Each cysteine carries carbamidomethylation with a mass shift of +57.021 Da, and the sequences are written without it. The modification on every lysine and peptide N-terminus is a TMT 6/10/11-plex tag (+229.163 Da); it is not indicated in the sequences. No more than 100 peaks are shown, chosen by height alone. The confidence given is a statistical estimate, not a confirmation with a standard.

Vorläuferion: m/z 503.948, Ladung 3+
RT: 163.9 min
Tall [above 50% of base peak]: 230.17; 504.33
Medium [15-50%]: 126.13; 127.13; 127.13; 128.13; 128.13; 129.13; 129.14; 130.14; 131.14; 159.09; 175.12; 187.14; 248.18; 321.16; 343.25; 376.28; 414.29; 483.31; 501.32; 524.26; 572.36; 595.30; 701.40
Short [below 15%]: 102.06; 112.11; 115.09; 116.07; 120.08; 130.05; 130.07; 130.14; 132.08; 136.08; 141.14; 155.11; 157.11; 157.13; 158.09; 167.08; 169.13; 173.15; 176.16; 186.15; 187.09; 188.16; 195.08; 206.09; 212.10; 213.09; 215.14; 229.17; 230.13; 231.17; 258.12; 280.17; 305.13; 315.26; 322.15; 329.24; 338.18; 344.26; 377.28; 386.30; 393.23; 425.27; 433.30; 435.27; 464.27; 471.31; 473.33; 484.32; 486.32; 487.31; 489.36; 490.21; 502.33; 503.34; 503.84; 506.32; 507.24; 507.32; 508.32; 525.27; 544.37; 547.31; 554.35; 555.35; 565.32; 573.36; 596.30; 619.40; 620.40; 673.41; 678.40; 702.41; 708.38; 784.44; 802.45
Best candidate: IASAETLAWYR (very strong, 99%)
PTMs: only the fixed ones; Bonds covered: 10 of 10; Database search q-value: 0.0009; Species: Emiliania huxleyi; Observed mass: 1508.822 Da; Order not fixed by the main ion series: none
Annotation:
* 175.12 = y1
* 338.18 = y2
* 524.26 = y3
* 595.30 = y4
* 708.38 = y5
* 343.25 = b1
* 414.29 = b2
* 501.32 = b3
* 572.36 = b4
* 701.40 = b5
* 802.45 = b6
* 157.11 = y1-18
* 158.09 = y1-17
* 321.16 = y2-17
* 507.24 = y3-17
* 483.31 = b3-18
* 554.35 = b4-18
* 784.44 = b6-18
* 315.26 = a1
* 386.30 = a2
* 473.33 = a3
* 544.37 = a4
* 673.41 = a5
* 187.14 = internal-TL-28
* 215.14 = internal-TL
* 230.13 = internal-AW-28
* 258.12 = internal-AW
* 102.06 = imm E
* 136.08 = imm Y
* 159.09 = imm W
* 230.17 = cleaved tag
* 126.13 = reporter
* 127.13 = reporter
* 127.13 = reporter
* 128.13 = reporter
* 128.13 = reporter
* 129.13 = reporter
* 129.14 = reporter
* 130.14 = reporter
* 130.14 = reporter
* 131.14 = reporter
* 231.17 = cleaved tag isotope
* 344.26 = b1 isotope
* 484.32 = b3-18 isotope
* 502.33 = b3 isotope
* 525.27 = y3 isotope
* 555.35 = b4-18 isotope
* 573.36 = b4 isotope
* 596.30 = y4 isotope
* 702.41 = b5 isotope

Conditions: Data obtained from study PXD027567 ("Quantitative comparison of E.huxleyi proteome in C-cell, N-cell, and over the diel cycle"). The sample was taken from Emiliania huxleyi. The proteins had been digested by trypsin. Setup: Q Exactive HF, HCD.